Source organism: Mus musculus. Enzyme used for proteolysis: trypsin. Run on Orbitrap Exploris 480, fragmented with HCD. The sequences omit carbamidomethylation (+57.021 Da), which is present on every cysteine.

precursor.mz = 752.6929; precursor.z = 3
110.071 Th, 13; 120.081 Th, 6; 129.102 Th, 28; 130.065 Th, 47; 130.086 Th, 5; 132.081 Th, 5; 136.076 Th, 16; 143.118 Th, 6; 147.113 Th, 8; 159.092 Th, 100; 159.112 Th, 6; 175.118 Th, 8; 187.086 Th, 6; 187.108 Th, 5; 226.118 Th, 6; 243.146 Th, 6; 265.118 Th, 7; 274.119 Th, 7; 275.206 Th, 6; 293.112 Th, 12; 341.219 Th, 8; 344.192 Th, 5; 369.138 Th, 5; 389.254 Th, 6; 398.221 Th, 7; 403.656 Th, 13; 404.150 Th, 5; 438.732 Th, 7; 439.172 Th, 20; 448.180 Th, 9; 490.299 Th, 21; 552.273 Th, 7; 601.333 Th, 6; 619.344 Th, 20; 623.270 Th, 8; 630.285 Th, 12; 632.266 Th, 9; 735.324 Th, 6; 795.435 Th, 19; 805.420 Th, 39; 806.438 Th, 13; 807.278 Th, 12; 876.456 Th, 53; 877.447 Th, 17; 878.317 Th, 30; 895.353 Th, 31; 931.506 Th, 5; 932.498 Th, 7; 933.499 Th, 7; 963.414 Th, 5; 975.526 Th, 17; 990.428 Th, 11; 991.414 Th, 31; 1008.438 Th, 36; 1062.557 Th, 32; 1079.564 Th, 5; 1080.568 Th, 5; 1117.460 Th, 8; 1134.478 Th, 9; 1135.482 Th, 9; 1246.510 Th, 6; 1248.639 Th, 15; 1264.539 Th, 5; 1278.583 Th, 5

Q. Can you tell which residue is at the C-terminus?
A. K, lysine.

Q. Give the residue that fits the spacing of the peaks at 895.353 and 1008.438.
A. gap=113.085; residue=leucine or isoleucine (L/I); residue mass=113.084

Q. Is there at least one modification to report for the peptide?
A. Negative.

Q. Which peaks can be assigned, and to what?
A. 110.07 is H immonium, 129.10 is y1-H2O, 130.09 is y1-NH3, 147.11 is y1, 159.09 is W immonium, 159.11 is SV-CO internal, 187.11 is SV internal, 243.15 is NK internal, 274.12 is WS internal, 275.21 is y2, 344.19 is TNK internal, 369.14 is b3-NH3, 389.25 is y3, 403.66 is b7-H2O 2+, 404.15 is b7-NH3 2+, 438.73 is y7 2+, 439.17 is b8-H2O 2+, 448.18 is b8 2+, 490.30 is y4, 601.33 is y5-H2O, 619.34 is y5, 632.27 is b11-H2O 2+, 805.42 is y6, 876.46 is y7, 895.35 is b8, 975.53 is y8, 990.43 is b9-H2O, 991.41 is b9-NH3, 1008.44 is b9, 1062.56 is y9, 1248.64 is y10

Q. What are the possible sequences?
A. QEQAHDDAIWSVAWETNKK [99%]

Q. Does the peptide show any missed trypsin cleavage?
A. Count: 1. Location: after K18.

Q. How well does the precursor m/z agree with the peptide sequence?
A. Referenced to the computed m/z of 752.6942, the error is -1.7 ppm.

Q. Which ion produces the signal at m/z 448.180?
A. The peak at m/z 448.180 is the ion b8 2+, which here means the first 8 residues (QEQAHDDA), charge 2+.

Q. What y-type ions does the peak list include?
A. y1, y2, y3, y4, y5, y6, y7, y8, y9 and y10.